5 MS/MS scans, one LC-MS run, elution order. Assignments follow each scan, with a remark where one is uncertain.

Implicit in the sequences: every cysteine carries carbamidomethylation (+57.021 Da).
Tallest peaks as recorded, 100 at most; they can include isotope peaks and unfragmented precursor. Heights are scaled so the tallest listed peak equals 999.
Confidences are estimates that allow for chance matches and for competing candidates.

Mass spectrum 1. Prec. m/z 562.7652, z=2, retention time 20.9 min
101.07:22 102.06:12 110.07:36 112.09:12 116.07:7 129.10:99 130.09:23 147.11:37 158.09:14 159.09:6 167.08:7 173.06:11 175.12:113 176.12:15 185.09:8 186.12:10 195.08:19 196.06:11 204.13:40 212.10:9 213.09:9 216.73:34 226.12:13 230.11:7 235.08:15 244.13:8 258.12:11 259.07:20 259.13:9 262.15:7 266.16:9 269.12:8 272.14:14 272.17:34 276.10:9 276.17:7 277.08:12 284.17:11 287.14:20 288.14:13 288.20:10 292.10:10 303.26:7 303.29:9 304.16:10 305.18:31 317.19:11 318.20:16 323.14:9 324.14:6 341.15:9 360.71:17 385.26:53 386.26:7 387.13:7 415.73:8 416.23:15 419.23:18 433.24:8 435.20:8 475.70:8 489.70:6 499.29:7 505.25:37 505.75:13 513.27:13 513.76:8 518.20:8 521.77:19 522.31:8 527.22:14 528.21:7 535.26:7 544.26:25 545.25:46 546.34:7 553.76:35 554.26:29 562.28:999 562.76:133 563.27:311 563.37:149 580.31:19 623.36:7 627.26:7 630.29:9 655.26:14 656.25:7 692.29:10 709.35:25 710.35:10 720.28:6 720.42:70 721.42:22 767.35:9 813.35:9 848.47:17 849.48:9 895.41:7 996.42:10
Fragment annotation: 147.11 -> y(1); 204.13 -> y(2); 305.18 -> y(3); 433.24 -> y(4); 580.31 -> y(5); 709.35 -> y(6); 419.23 -> y(7)++; 505.25 -> y(9)++; 173.06 -> b(2); 692.29 -> b(6); 129.10 -> y(1)-H2O; 130.09 -> y(1)-NH3; 186.12 -> y(2)-H2O; 553.76 -> parent-H2O++; 562.76 -> parent++; 269.12 -> int(QTG-H2O); 287.14 -> int(QTG); 101.07 -> imm. Q; 102.06 -> imm. E; 505.75 -> y(9)++ isotope; 710.35 -> y(6) isotope
Putative peptide: N[Deamidated]GDKEFQTGK
Estimated probability: 0.99

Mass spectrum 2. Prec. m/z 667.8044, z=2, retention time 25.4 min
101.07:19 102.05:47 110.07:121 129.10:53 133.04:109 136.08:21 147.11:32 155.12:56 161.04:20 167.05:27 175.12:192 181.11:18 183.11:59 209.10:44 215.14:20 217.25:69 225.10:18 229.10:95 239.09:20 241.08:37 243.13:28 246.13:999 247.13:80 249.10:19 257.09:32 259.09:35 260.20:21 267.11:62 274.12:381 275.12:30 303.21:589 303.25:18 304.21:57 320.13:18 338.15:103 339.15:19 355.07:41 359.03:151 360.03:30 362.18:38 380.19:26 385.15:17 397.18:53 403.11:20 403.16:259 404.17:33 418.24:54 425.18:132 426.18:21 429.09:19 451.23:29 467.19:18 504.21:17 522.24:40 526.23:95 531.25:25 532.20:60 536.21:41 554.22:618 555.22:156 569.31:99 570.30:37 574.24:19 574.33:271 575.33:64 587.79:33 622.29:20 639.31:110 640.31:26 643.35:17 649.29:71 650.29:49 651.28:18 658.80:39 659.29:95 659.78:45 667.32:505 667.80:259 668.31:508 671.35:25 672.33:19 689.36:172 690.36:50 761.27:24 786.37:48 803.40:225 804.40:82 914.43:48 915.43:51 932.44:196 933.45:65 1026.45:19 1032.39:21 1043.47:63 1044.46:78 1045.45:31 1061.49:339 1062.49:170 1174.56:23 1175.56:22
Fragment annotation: 175.12 -> y(1); 303.21 -> y(2); 418.24 -> y(3); 574.33 -> y(5); 689.36 -> y(6); 803.40 -> y(7); 932.44 -> y(8); 1061.49 -> y(9); 531.25 -> y(9)++; 1174.56 -> y(10); 587.79 -> y(10)++; 274.12 -> b(2); 403.16 -> b(3); 532.20 -> b(4); 761.27 -> b(6); 1032.39 -> b(9); 671.35 -> y(6)-H2O; 672.33 -> y(6)-NH3; 786.37 -> y(7)-NH3; 914.43 -> y(8)-H2O; 1043.47 -> y(9)-H2O; 1044.46 -> y(9)-NH3; 522.24 -> y(9)-H2O++; 385.15 -> b(3)-H2O; 133.04 -> a(1); 246.13 -> a(2); 504.21 -> a(4); 658.80 -> parent-H2O++; 659.29 -> parent-NH3++; 667.80 -> parent++; 215.14 -> int(LE-CO); 241.08 -> int(EE-H2O); 243.13 -> int(LE); 259.09 -> int(EE); 102.05 -> imm. E; 247.13 -> a(2) isotope; 275.12 -> b(2) isotope; 304.21 -> y(2) isotope; 404.17 -> b(3) isotope; 575.33 -> y(5) isotope; 690.36 -> y(6) isotope; 804.40 -> y(7) isotope; 915.43 -> y(8)-H2O isotope; 933.45 -> y(8) isotope; 1062.49 -> y(9) isotope; 1175.56 -> y(10) isotope
Putative peptide: CLEENN[Deamidated]GVDKR
Estimated probability: 0.85
Not ruled out: CIEENN[Deamidated]GVDKR (confidence 0.15)

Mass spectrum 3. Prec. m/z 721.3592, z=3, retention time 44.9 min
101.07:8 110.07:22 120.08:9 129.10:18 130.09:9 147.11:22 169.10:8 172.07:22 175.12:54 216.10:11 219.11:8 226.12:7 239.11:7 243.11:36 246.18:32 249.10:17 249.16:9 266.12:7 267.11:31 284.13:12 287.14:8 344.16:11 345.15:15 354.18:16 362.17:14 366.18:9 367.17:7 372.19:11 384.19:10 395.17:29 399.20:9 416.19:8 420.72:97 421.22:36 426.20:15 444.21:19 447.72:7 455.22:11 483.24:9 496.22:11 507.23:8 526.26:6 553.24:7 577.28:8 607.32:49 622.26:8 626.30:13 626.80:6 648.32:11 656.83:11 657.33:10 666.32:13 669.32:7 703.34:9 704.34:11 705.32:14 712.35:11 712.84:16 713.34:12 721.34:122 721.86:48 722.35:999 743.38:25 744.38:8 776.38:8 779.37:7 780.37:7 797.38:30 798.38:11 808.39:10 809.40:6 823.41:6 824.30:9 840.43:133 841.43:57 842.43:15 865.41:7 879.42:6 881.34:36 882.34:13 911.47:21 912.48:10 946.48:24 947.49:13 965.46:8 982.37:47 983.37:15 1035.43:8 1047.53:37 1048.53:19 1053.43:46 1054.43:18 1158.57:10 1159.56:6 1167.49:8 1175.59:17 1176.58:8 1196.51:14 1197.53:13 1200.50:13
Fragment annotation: 175.12 -> y(1); 743.38 -> y(7); 372.19 -> y(7)++; 840.43 -> y(8); 420.72 -> y(8)++; 911.47 -> y(9); 444.21 -> b(5); 669.32 -> b(7); 797.38 -> b(8); 965.46 -> b(10); 823.41 -> y(8)-NH3; 447.72 -> y(9)-NH3++; 483.24 -> y(10)-NH3++; 626.30 -> y(13)-NH3++; 426.20 -> b(5)-H2O; 779.37 -> b(8)-H2O; 243.11 -> int(GQG); 287.14 -> int(ASQ); 354.18 -> int(PQQ); 384.19 -> int(SAPQ); 455.22 -> int(PASQA); 101.07 -> imm. Q; 421.22 -> y(8)++ isotope; 626.80 -> y(13)-NH3++ isotope; 744.38 -> y(7) isotope; 798.38 -> b(8) isotope; 841.43 -> y(8) isotope; 842.43 -> y(8) 2nd isotope; 912.48 -> y(9) isotope
Putative peptide: SPTSAPQQPASQAAPPTQGQGR
Estimated probability: 0.90

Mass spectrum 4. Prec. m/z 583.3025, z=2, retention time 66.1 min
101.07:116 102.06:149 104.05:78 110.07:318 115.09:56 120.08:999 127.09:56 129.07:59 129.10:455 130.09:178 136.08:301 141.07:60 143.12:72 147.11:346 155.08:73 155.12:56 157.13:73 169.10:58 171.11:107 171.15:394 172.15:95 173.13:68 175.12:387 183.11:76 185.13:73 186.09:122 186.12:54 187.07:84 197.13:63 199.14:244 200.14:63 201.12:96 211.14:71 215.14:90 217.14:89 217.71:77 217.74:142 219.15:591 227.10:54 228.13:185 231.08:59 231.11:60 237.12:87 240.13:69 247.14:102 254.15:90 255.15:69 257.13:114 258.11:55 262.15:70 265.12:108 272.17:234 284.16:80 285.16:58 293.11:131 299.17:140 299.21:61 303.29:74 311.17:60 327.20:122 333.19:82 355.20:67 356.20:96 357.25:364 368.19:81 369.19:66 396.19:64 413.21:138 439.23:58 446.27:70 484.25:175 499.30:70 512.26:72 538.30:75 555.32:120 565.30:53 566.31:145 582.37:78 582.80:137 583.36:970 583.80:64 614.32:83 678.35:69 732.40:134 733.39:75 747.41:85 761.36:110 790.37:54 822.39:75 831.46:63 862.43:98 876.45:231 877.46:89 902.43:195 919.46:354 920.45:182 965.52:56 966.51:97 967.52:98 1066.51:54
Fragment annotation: 175.12 -> y(1); 333.19 -> y(3); 446.27 -> y(4); 747.41 -> y(7); 862.43 -> y(8); 919.46 -> y(9); 1066.51 -> y(10); 247.14 -> b(2); 902.43 -> b(9)-H2O; 219.15 -> a(2); 120.08 -> imm. F
Putative peptide: VFGDGSR[Deamidated]LSAR
Estimated probability: 0.75

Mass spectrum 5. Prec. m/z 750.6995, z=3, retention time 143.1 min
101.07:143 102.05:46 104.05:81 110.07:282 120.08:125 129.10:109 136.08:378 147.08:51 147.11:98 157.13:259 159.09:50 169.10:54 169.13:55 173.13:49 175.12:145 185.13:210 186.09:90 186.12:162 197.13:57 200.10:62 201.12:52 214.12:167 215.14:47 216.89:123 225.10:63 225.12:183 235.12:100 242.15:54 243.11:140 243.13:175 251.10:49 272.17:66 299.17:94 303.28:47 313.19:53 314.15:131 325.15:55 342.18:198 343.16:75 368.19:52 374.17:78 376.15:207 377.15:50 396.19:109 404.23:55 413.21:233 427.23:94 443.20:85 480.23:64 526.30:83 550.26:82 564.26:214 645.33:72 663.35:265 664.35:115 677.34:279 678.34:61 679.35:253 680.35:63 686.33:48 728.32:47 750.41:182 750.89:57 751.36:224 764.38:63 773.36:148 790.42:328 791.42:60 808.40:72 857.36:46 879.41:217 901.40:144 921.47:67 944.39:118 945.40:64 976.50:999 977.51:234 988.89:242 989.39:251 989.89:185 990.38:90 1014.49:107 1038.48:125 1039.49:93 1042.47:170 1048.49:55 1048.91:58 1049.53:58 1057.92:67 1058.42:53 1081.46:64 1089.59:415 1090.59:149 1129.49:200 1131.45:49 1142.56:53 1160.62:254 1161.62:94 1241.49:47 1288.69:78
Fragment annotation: 147.08 -> y(1); 679.35 -> y(6); 808.40 -> y(7); 921.47 -> y(8); 1049.53 -> y(10); 225.10 -> b(2); 550.26 -> b(5); 663.35 -> b(6); 1038.48 -> b(9); 200.10 -> y(2)-H2O; 314.15 -> y(3)-H2O; 427.23 -> y(4)-H2O; 396.19 -> y(7)-NH3++; 1048.49 -> y(19)-NH3++; 645.33 -> b(6)-H2O; 101.07 -> imm. Q; 102.05 -> imm. E; 110.07 -> imm. H; 136.08 -> imm. Y; 664.35 -> b(6) isotope; 680.35 -> y(6) isotope; 1039.49 -> b(9) isotope
Putative peptide: HSLPDLPYDYGALEPHINAQ
Estimated probability: 0.99

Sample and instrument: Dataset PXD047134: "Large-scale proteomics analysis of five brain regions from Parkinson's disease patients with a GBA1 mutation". The sample originates from Homo sapiens. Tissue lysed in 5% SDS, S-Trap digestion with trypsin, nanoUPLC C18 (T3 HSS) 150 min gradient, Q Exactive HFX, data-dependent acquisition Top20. Recorded for this sample: material: brain tissue; clinical group: idiopathic Parkinson's disease. enzyme=trypsin. Spectra were acquired by HCD fragmentation.